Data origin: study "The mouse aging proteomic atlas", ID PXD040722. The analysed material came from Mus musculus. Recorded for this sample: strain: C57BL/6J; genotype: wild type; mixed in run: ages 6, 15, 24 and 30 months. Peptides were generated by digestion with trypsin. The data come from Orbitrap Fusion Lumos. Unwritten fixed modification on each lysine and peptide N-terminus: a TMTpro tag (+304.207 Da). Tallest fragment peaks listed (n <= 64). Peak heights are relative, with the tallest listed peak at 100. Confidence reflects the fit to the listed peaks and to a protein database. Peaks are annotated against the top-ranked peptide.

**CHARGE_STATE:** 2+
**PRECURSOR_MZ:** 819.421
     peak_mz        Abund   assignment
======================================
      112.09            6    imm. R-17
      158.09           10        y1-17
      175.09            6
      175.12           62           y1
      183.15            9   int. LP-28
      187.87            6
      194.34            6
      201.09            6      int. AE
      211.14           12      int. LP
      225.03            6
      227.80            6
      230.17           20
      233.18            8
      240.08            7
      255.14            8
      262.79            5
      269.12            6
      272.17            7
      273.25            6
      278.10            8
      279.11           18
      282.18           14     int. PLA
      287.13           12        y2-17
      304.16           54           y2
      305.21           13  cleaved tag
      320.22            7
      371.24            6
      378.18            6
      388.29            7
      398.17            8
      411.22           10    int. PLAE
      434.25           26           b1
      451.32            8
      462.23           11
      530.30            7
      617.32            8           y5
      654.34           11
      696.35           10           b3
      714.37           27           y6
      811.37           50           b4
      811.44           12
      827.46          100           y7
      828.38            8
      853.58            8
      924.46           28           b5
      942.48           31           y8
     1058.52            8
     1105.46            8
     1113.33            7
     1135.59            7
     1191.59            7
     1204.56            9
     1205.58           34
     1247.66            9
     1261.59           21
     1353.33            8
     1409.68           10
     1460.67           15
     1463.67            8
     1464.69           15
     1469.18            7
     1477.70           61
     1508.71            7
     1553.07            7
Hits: {"EFDDLPLAEQ[+0.9840]R": 0.99}
Formula: C66[13C]7H113N15[15N]2O25
Protein match: Sarcoplasmic/endoplasmic reticulum calcium ATPase 1 (Atp2a1, Q8R429)
Position in protein: 657-667
Precursor neutral mass: 1636.827 Da